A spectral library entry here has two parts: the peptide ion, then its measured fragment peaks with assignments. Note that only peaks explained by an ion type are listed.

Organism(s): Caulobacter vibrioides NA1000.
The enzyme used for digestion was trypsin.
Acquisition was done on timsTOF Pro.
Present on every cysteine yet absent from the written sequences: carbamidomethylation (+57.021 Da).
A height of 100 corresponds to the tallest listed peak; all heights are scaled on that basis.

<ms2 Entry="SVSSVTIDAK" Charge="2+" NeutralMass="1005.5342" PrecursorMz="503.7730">
<mass>218.151 256.129 274.138 288.157 333.174 343.158 375.190 401.240 446.262 494.776 547.308 646.373 715.400 733.409 802.434 820.442</mass>
<y>3 3 3 4 16 4 7 6 28 3 37 16 3 27 15 100</y>
<ion>"y2" "b3-H2O" "b3" "internal SVT" "y3" "b4-H2O" "internal SSVT" "internal SVTI" "y4" "precursor-H2O++" "y5" "y6" "y7-H2O" "y7" "y8-H2O" "y8"</ion>
</ms2>
Conf.: high, 99%

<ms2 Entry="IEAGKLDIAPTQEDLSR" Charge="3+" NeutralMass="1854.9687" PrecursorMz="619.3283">
<mass>215.137 243.136 244.136 262.155 327.166 357.228 375.233 413.237 424.708 447.755 490.265 499.755 508.752 509.254 546.310 546.803 555.315 571.234 610.337 670.846 709.384 727.399 730.340 747.359 798.437 831.382 840.486 848.403 862.951 871.948 893.512 911.521 927.455 945.463 1016.510 1109.599 1542.795 1595.857 1613.847 1742.895</mass>
<y>2 2 3 2 2 3 7 7 2 2 6 2 4 4 2 1 3 2 2 1 2 7 4 16 8 2 22 11 2 4 2 7 21 100 3 2 6 8 23 9</y>
<ion>"a2" "b2" "y2-H2O" "y2" "internal PTQ" "y3-H2O" "y3" "internal LDIA" "y7++" "b9-NH3++" "y4" "y9-H2O++" "y9++" "y9++ isotope" "b11-H2O++" "b11-NH3++" "b11++" "internal PTQED" "b12-H2O++" "y12-NH3++" "b7-H2O" "b7" "y6-NH3" "y6" "y15-H2O++" "y7-NH3" "b8" "y7" "y16-H2O++" "y16++" "b9-H2O" "b9" "y8-H2O" "y8" "y9" "b11" "y14" "y15-H2O" "y15" "y16"</ion>
</ms2>
Conf.: high, 99%